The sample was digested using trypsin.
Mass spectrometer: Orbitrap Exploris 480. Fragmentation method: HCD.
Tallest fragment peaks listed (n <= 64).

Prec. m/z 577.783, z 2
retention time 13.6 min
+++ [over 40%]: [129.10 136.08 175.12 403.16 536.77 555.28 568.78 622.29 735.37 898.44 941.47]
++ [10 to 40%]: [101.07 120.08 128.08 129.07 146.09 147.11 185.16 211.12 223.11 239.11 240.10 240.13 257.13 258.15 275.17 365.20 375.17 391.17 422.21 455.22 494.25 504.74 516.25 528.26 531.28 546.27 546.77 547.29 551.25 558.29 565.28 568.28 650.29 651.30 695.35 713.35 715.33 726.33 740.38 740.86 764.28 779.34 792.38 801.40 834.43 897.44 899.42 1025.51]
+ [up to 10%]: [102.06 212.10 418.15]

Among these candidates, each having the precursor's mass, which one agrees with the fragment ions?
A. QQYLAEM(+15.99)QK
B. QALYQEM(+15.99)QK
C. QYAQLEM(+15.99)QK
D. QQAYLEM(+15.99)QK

Best fit: A

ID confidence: 99%
Assignments:
m/z 101.07: a(1)
m/z 102.06: Imm-E
m/z 129.10: y(1)-H2O
m/z 136.08: Imm-Y
m/z 147.11: y(1)
m/z 239.11: b(2)-H2O
m/z 240.10: b(2)-NH3
m/z 257.13: b(2)
m/z 258.15: y(2)-NH3
m/z 275.17: y(2)
m/z 403.16: b(3)-NH3
m/z 422.21: y(3)
m/z 504.74: y(8)-H2O^2
m/z 516.25: b(4)-NH3
m/z 551.25: y(4)
m/z 558.29: y(5)-CH4SO
m/z 568.78: parent-H2O^2
m/z 622.29: y(5)
m/z 715.33: b(6)-H2O
m/z 735.37: y(6)
m/z 898.44: y(7)